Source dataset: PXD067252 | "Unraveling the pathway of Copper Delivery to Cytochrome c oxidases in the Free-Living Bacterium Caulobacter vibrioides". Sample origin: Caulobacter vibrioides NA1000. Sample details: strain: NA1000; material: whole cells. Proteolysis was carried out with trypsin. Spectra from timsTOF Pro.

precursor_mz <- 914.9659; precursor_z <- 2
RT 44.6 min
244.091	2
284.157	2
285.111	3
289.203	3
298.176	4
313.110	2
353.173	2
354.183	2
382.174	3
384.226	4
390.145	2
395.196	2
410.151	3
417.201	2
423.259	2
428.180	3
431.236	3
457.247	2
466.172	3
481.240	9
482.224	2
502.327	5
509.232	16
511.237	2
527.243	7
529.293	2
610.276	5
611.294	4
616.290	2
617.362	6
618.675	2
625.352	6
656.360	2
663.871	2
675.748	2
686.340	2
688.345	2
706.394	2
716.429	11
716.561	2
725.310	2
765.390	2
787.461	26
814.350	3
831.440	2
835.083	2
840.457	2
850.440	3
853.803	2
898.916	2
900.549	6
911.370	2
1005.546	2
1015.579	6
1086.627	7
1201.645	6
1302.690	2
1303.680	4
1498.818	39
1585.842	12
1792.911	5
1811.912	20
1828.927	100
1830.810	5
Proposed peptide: EGGSPVTDADLAVDTLLR
Estimated probability: 0.99
Chemical formula: C77H129N21O30
Theoretical neutral mass: 1827.9214 Da
Matched intensity: 68%
Bond coverage: 13 of 17
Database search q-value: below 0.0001
From protein: 3'-phosphoadenosine-5'-phosphosulfate (PAPS) 3'-phosphatase family protein (CCNA_00310, A0A0H3C399)
Residues: 32-49
Ion assignments:
244.091: b3
298.176: internal PVT
313.110: b4-H2O
428.180: b5
502.327: y4
509.232: b6-H2O
527.243: b6
610.276: b7-H2O
617.362: y5
716.429: y6
725.310: b8-H2O
787.461: y7
814.350: b9
850.440: y17++
900.549: y8
911.370: b10-H2O
1015.579: y9
1086.627: y10
1201.645: y11
1302.690: y12
1498.818: y14
1585.842: y15
1828.927: precursor